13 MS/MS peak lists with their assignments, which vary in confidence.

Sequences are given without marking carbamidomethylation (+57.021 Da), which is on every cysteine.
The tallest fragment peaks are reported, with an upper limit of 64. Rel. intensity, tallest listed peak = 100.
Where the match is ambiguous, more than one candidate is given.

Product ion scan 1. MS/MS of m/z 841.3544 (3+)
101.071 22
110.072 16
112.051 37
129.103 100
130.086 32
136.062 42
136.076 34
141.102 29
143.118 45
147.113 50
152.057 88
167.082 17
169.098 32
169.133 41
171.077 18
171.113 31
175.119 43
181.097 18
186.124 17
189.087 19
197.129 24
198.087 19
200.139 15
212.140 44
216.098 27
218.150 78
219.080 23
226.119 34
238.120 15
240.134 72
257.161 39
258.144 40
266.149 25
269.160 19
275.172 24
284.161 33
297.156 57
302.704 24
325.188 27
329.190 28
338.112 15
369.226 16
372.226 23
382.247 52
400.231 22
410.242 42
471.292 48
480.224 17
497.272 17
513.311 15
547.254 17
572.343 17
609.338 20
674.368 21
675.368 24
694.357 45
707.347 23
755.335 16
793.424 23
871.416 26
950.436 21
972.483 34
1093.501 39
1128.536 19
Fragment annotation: 101.071 [imm(Q)], 129.103 [y1-H2O], 130.086 [y1-NH3], 143.118 [a2], 147.113 [y1], 171.113 [b2], 200.139 [y2-H2O], 218.150 [y2], 240.134 [b3-H2O], 258.144 [b3], 297.156 [b4-H2O], 338.112 [int AS[+79.9663]V], 410.242 [b5-H2O], 497.272 [b6-H2O], 972.483 [y9], 1128.536 [y11-H3PO4]
Shortlist:
1. GLSGLSQSNDAS[+79.9663]VSS[+79.9663]PAAERDDAK, 30%
2. GLS[+79.9663]GLSQSNDASVSS[+79.9663]PAAERDDAK, 15%
3. GLSGLSQSNDASVS[+79.9663]S[+79.9663]PAAERDDAK, 10%
4. GLSGLSQSNDAS[+79.9663]VS[+79.9663]SPAAERDDAK, 10%
These differ only in where the modification sits.
Precursor neutral mass: 2521.041 Da

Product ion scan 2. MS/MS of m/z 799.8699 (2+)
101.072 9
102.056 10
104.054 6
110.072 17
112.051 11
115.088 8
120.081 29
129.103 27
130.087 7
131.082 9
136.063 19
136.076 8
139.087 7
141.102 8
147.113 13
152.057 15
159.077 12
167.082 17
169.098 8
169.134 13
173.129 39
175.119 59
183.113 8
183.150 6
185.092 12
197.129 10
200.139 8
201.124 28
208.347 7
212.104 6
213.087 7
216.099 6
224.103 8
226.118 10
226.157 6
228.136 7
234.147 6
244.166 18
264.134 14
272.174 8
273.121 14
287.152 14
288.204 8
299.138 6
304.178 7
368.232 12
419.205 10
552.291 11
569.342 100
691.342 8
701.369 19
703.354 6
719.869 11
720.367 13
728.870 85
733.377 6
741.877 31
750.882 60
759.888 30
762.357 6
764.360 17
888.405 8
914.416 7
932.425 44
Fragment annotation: 120.081 [imm(F)], 175.119 [y1], 216.099 [int GGT], 273.121 [int GGGT], 287.152 [b2-NH3], 288.204 [y2], 304.178 [b2], 419.205 [b3], 569.342 [y5], 750.882 [precursor-H3PO4²⁺], 762.357 [b8], 932.425 [b10-H3PO4]
Shortlist:
1. FRDGGGTATS[+79.9663]PPSIR, 85%
Modified residues: phosphorylation on S10 | Elemental formula: C64H104N21O25P | Precursor mass error: +0.2 ppm | Precursor neutral mass: 1597.725 Da

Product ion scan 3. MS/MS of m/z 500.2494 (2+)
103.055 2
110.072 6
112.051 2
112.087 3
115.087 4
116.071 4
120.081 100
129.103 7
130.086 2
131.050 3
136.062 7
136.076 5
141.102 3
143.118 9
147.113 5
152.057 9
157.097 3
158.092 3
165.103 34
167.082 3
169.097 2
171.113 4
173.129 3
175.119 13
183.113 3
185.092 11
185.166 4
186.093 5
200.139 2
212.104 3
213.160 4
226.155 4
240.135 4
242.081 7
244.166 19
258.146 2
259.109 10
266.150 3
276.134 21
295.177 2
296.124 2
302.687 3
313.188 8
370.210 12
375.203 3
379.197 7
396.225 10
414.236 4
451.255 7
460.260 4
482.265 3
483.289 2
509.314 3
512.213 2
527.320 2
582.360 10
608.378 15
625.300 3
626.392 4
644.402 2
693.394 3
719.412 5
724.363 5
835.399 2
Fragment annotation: 120.081 [imm(F)], 129.103 [y1-H2O], 130.086 [y1-NH3], 147.113 [y1], 185.166 [int VI-CO], 213.160 [int VI], 226.155 [y2-H2O], 244.166 [y2], 259.109 [b2-NH3], 276.134 [b2], 313.188 [y3-H3PO4], 375.203 [b3], 414.236 [y4-H3PO4], 512.213 [y4], 527.320 [y5-H3PO4], 625.300 [y5], 626.392 [y6-H3PO4], 724.363 [y6], 835.399 [y7-NH3]
Shortlist:
1. FQVITS[+79.9663]PK, 98%
Modified residues: phosphorylation on S6 | Elemental formula: C43H71N10O15P | Precursor mass error: +0.4 ppm | Precursor neutral mass: 998.484 Da

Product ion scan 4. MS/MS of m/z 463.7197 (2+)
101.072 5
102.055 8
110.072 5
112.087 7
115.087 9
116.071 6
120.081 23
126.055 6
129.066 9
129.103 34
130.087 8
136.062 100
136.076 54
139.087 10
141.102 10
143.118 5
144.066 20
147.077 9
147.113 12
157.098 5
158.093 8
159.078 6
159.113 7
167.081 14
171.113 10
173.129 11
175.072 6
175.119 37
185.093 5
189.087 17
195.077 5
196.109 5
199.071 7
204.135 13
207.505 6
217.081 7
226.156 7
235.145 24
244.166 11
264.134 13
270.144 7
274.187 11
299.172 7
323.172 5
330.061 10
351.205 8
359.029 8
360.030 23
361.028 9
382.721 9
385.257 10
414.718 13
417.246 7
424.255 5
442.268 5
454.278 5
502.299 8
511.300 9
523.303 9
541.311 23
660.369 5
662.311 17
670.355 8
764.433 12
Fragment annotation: 102.055 [imm(E)], 112.087 [imm(R-NH3)], 158.093 [y1-NH3], 175.119 [y1], 274.187 [y2], 502.299 [y4], 660.369 [y6]
Shortlist:
1. S[+79.9663]VSAVEVR, 85%
Modified residues: phosphorylation on S1 | Elemental formula: C35H64N11O16P | Precursor mass error: -2.3 ppm | Precursor neutral mass: 925.425 Da

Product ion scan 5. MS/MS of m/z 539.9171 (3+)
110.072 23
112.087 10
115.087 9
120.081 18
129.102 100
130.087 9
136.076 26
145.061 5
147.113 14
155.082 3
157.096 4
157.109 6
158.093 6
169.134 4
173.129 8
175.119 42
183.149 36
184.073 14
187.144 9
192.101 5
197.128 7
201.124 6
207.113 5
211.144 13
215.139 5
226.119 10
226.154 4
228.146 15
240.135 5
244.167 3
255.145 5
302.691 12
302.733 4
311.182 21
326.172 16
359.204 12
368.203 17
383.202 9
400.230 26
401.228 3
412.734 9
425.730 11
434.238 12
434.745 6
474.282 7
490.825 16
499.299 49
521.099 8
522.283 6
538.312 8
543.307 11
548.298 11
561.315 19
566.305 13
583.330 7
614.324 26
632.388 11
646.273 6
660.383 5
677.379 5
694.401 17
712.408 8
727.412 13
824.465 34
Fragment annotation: 112.087 [imm(R-NH3)], 120.081 [imm(F)], 157.109 [y1-H2O], 158.093 [y1-NH3], 175.119 [y1], 359.204 [y3], 474.282 [b4], 543.307 [b5-H2O], 561.315 [b5], 632.388 [a6], 646.273 [y13²⁺], 660.383 [b6]
Shortlist:
1. RGLFSVGS[+79.9663]GGSSSPSR, 30%
2. RGLFSVGSGGSSS[+79.9663]PSR, 30%
3. RGLFSVGSGGS[+79.9663]SSPSR, 15%
4. RGLFSVGSGGSS[+79.9663]SPSR, 10%
These differ only in where the modification sits.
Precursor neutral mass: 1616.729 Da

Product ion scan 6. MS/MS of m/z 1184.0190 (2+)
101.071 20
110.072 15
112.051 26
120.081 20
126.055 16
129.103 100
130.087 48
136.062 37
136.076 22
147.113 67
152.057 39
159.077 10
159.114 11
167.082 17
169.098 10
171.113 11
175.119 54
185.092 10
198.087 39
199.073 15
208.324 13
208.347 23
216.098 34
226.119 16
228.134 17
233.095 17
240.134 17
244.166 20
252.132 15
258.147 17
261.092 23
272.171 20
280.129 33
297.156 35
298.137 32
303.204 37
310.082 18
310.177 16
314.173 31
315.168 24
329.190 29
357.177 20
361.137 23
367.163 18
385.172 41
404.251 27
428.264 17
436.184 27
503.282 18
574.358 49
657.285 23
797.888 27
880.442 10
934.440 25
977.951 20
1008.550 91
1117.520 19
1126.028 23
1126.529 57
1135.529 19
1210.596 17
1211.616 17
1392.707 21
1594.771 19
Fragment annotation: 101.071 [a1], 129.103 [y1-H2O], 130.087 [y1-NH3], 136.076 [imm(Y)], 147.113 [y1], 159.077 [int SA], 171.113 [int GL], 198.087 [b2-H2O], 199.073 [b2-NH3], 216.098 [b2], 240.134 [int TGV-H2O], 258.147 [int TGV], 297.156 [b3-H2O], 298.137 [b3-NH3], 303.204 [y3], 315.168 [b3], 361.137 [int SSAD], 385.172 [b4-NH3], 404.251 [y4], 574.358 [y6], 657.285 [b7-H2O], 797.888 [y15-H3PO4²⁺], 934.440 [y18-H3PO4²⁺], 977.951 [y19-H3PO4²⁺], 1008.550 [y9], 1392.707 [y13-H3PO4], 1594.771 [y15-H3PO4]
Shortlist:
1. QSVSSADSDS[+79.9663]LSDYRDGLTGVK, 75%
2. QSVSSADS[+79.9663]DSLSDYRDGLTGVK, 15%
3. QSVSSADSDSLS[+79.9663]DYRDGLTGVK, 5%
These differ only in where the modification sits.
Precursor neutral mass: 2366.023 Da

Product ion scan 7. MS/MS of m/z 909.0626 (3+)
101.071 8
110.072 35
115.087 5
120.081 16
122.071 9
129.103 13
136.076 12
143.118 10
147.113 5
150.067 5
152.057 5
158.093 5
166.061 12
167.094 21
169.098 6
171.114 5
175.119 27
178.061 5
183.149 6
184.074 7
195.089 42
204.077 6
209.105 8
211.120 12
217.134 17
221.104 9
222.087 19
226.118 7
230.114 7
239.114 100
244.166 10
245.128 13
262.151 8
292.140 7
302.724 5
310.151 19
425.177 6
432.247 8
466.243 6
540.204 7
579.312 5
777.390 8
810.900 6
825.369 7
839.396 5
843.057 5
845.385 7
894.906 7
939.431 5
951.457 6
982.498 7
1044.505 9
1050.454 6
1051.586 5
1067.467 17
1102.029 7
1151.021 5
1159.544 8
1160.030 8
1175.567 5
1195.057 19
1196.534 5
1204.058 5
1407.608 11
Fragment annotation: 101.071 [imm(Q)], 110.072 [imm(H)], 136.076 [imm(Y)], 158.093 [y1-NH3], 175.119 [y1], 209.105 [int HA], 211.120 [a2], 221.104 [b2-H2O], 226.118 [int PQ], 239.114 [b2], 292.140 [b3-H2O], 310.151 [b3], 425.177 [b4], 466.243 [y4], 540.204 [b5], 825.369 [y8], 839.396 [b8], 845.385 [y16-H3PO4²⁺], 894.906 [y17-H3PO4²⁺], 951.457 [y18-H3PO4²⁺], 1044.505 [y20-H3PO4²⁺], 1050.454 [y10-NH3], 1067.467 [y10], 1102.029 [y21-H3PO4²⁺], 1151.021 [y21²⁺], 1159.544 [y22-H3PO4²⁺], 1195.057 [y23-H3PO4²⁺], 1407.608 [y13]
Shortlist:
1. THADDSVLVGRS[+79.9663]PQDQNGGMNGAYR, 99%
Modified residues: phosphorylation on S12 | Elemental formula: C107H170N37O43PS | Precursor mass error: -1.9 ppm | Precursor neutral mass: 2724.166 Da

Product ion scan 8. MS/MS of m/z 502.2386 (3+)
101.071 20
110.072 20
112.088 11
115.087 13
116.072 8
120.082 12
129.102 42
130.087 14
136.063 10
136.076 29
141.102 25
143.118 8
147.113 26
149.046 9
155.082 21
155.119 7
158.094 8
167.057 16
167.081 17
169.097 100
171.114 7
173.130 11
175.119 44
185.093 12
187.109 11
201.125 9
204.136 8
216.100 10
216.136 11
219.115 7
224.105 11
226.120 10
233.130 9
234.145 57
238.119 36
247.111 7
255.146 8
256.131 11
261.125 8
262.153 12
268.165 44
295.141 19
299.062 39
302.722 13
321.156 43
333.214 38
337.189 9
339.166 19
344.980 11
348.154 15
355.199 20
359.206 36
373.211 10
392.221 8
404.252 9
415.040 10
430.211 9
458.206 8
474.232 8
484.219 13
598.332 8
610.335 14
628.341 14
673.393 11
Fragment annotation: 101.071 [imm(Q)], 112.088 [imm(R-NH3)], 136.076 [imm(Y)], 158.094 [y1-NH3], 173.130 [a2], 175.119 [y1], 201.125 [b2], 262.153 [y2], 359.206 [y3], 474.232 [b4-H2O], 628.341 [y6-H3PO4]
Shortlist:
1. LSQYSTVS[+79.9663]SIPSR, 45%
2. LSQYSTVSS[+79.9663]IPSR, 20%
3. LSQYS[+79.9663]TVSSIPSR, 15%
4. LSQYST[+79.9663]VSSIPSR, 5%
These differ only in where the modification sits.
Precursor neutral mass: 1503.694 Da

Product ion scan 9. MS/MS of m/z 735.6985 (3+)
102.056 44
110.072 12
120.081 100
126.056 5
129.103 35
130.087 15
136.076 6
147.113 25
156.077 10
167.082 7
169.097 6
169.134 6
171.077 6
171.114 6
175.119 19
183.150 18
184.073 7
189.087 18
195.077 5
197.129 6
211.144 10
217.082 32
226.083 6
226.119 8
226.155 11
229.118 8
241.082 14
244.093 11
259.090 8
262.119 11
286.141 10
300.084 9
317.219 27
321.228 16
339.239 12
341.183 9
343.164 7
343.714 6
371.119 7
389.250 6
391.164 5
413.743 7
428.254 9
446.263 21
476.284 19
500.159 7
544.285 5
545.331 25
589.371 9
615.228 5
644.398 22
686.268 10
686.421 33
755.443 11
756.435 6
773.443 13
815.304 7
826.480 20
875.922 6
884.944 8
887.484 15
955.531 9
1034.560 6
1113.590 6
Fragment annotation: 102.056 [imm(E)], 175.119 [y1], 226.155 [b2], 321.228 [b3-H2O], 339.239 [b3], 341.183 [int PDK], 343.714 [y6²⁺], 389.250 [y3], 413.743 [y8-H3PO4²⁺], 476.284 [y4], 589.371 [y5], 686.421 [y6], 755.443 [y7-H3PO4], 826.480 [y8-H3PO4], 884.944 [y17-H3PO4²⁺], 1113.590 [y11-H3PO4]
Shortlist:
1. KPLPDKAEDGTEAS[+79.9663]PLSTIR, 98%
Modified residues: phosphorylation on S14 | Elemental formula: C91H154N25O36P | Precursor mass error: +0.5 ppm | Precursor neutral mass: 2204.074 Da

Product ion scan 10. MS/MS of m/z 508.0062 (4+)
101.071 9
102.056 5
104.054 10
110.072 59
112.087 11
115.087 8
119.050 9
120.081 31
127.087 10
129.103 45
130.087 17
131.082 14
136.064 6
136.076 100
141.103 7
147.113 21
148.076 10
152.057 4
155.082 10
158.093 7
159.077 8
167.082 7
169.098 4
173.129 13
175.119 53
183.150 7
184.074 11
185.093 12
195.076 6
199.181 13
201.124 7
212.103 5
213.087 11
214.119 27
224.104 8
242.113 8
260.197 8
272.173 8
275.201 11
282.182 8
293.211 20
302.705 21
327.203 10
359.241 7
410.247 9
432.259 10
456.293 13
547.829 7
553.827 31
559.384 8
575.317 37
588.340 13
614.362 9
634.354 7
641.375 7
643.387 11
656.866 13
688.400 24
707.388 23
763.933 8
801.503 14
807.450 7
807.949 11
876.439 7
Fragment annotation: 110.072 [imm(H)], 112.087 [imm(R-NH3)], 136.076 [imm(Y)], 158.093 [y1-NH3], 175.119 [y1], 224.104 [int GPS-H2O], 242.113 [int GPS], 432.259 [y4], 553.827 [y11²⁺], 588.340 [y6], 656.866 [y13-H3PO4²⁺], 707.388 [y14-H3PO4²⁺], 763.933 [y15-H3PO4²⁺], 807.450 [y16-H3PO4²⁺], 807.949 [y16-H3PO4²⁺ M+1]
Shortlist:
1. YGPSITHS[+79.9663]PPRAPGVTGVR, 90%
Modified residues: phosphorylation on S8 | Elemental formula: C86H138N27O28P | Precursor mass error: +0.7 ppm | Precursor neutral mass: 2027.996 Da

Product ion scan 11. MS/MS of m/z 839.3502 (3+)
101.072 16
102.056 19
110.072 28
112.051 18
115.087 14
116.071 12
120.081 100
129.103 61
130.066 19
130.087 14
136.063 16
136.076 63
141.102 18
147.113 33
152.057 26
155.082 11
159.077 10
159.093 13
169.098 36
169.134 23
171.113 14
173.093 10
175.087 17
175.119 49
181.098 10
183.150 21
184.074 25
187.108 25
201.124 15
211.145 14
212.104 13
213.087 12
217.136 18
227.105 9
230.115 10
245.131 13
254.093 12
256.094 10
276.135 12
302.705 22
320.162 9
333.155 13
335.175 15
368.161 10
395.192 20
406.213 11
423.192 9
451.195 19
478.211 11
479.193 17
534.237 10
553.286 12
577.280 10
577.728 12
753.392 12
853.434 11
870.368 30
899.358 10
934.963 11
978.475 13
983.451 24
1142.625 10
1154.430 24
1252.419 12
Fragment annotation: 120.081 [imm(F)], 129.103 [y1-H2O], 130.087 [y1-NH3], 136.076 [imm(Y)], 147.113 [y1], 256.094 [b3-H3PO4], 276.135 [int FAG], 335.175 [y3], 406.213 [y4], 553.286 [y5], 577.728 [b10-H3PO4²⁺], 870.368 [y8], 983.451 [y9], 1252.419 [b10]
Shortlist:
1. S[+79.9663]ADYDRYDADPAILSDDFAGMK, 80%
Precursor neutral mass: 2515.029 Da

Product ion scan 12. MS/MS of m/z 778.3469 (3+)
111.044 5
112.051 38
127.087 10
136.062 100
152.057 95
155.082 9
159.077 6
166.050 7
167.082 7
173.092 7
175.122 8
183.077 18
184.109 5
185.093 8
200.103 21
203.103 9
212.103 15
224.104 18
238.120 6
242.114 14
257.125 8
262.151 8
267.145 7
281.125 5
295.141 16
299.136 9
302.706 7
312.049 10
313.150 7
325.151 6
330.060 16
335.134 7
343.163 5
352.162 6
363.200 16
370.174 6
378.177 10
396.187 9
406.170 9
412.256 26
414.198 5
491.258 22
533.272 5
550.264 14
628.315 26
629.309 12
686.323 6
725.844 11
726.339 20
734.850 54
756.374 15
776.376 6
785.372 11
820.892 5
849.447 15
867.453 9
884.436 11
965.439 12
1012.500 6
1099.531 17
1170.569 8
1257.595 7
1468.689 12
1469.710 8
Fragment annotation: 175.122 [y1], 183.077 [b2-NH3], 200.103 [b2], 257.125 [b3], 262.151 [y2], 281.125 [int PNS-H2O], 295.141 [int TPN-H2O], 299.136 [int PNS], 313.150 [int TPN], 363.200 [y3], 370.174 [y6-NH3²⁺], 491.258 [y4], 550.264 [y9²⁺], 628.315 [y5], 629.309 [y11²⁺], 686.323 [y12²⁺], 725.844 [y13-H2O²⁺], 726.339 [y13-NH3²⁺], 734.850 [y13²⁺], 756.374 [y6], 776.376 [y14-H2O²⁺], 785.372 [y14²⁺], 820.892 [y15²⁺], 884.436 [y7], 1012.500 [y8], 1099.531 [y9], 1170.569 [y10], 1257.595 [y11], 1468.689 [y13]
Shortlist:
1. AQGPS[+79.9663]ATATPNSASQQQHQTSR, 70%
2. AQGPSAT[+79.9663]ATPNSASQQQHQTSR, 25%
These differ only in where the modification sits.
Precursor neutral mass: 2332.019 Da

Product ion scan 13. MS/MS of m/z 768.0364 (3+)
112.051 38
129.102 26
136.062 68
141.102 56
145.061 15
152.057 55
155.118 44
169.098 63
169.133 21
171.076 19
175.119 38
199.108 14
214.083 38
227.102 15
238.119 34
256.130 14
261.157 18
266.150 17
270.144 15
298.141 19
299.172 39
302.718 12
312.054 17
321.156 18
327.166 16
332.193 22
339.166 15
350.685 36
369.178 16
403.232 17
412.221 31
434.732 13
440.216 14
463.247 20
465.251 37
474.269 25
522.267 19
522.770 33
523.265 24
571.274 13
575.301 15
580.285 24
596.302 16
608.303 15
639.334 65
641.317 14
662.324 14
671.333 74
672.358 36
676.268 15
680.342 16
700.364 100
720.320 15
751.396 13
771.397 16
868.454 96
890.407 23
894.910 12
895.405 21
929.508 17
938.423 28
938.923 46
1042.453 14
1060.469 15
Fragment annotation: 129.102 [y1-H2O], 238.119 [int PAS-H2O], 256.130 [int PAS], 261.157 [y3], 266.150 [int PAP], 270.144 [int TPA], 298.141 [int APE], 332.193 [y4], 350.685 [y8²⁺], 369.178 [int APEA], 403.232 [y5], 412.221 [b4-H3PO4], 434.732 [y10²⁺], 440.216 [int PEAAA], 474.269 [y6], 596.302 [b6-H3PO4], 676.268 [b6-H2O], 700.364 [y8], 771.397 [y9], 868.454 [y10], 890.407 [b8], 1060.469 [b10-H2O]
Shortlist:
1. KAET[+79.9663]PSPVSTPASTPAPEAAAGGK, 65%
2. KAETPS[+79.9663]PVSTPASTPAPEAAAGGK, 20%
These differ only in where the modification sits.
Precursor neutral mass: 2301.087 Da

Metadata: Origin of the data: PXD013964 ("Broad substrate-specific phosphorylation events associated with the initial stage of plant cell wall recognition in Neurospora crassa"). Derived from Neurospora crassa. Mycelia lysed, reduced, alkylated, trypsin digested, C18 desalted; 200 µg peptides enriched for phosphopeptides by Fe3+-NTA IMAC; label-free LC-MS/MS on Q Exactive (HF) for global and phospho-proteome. Digest: trypsin.